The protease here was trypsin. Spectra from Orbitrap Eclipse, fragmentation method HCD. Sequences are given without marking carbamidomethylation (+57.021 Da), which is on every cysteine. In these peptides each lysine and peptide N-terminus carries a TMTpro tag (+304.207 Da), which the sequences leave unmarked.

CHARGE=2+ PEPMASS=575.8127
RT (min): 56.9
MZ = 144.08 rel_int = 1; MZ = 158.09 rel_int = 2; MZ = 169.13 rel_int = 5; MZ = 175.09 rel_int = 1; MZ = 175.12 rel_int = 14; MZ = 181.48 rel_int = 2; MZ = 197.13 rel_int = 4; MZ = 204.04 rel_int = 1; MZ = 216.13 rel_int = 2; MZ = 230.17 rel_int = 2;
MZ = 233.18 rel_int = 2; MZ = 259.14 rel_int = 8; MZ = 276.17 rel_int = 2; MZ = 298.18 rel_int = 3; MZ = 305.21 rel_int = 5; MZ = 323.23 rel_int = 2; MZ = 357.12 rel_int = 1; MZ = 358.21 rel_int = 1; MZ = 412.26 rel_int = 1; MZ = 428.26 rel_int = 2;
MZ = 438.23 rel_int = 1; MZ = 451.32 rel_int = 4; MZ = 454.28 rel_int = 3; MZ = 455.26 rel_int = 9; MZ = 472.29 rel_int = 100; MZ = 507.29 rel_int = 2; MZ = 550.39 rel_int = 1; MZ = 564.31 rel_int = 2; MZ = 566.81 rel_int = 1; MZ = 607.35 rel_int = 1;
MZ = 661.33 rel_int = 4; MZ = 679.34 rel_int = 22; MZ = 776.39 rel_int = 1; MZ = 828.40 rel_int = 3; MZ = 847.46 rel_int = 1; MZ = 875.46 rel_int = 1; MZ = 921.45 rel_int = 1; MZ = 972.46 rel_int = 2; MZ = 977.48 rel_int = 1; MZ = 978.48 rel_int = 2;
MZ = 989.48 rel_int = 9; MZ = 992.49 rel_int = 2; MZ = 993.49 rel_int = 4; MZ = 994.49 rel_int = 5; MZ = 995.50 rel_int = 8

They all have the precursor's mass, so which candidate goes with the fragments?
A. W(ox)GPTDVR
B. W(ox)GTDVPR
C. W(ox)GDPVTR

C: W(ox)GDPVTR. Matched b and y ions: 3 for A, 3 for B and 8 for C.

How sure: 0.90
Peaks accounted for:
158.09,y1-NH3
169.13,int. PV-CO
175.12,y1
197.13,int. PV
259.14,y2-NH3
276.17,y2
298.18,int. PVT
305.21,tag ion
358.21,y3-NH3
454.28,y4-H2O
455.26,y4-NH3
472.29,y4
507.29,b1
564.31,b2
566.81,precursor-H2O^2
661.33,b3-H2O
679.34,b3
776.39,b4
847.46,a5
875.46,b5